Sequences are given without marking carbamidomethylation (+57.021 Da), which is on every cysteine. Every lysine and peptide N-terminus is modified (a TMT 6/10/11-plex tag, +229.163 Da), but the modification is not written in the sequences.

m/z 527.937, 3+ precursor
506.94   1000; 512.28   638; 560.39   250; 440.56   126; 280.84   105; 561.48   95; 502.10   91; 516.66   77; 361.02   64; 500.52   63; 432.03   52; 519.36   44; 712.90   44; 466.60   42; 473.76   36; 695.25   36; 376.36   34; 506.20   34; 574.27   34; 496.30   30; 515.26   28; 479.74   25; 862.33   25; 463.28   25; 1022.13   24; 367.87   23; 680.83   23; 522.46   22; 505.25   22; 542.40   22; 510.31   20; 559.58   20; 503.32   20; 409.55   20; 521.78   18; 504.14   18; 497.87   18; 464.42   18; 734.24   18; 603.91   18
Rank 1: CIACQCPSK, very high, 99%
Molecular formula: C59[13C]8H114N16[15N]2O19S3
Monoisotopic mass: 1580.7879 Da
Bonds covered: 6 of 8
Species: Homo sapiens
Assignments:
y1: 376.36
y2: 463.28
y3++: 280.84
b3: 574.27
b4: 734.24
b4++: 367.87
b5: 862.33
y3-H2O: 542.40
y3 or b7++: 560.39

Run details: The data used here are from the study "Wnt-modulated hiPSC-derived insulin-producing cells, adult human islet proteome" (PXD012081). Species of origin: Homo sapiens. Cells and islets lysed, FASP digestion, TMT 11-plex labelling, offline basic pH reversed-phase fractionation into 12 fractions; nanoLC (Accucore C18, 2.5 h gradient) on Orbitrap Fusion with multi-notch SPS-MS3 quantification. Experimental condition: run type: fraction series; material: hiPSC-derived pancreatic endocrine cells and adult pancreatic islets (mixed in TMT pool); extract: basic pH reversed-phase peptide fraction. Proteins were proteolysed with trypsin. Instrument: Orbitrap Fusion; fragmentation: CID. Low-resolution MS/MS; allow 0.5 m/z on fragment masses.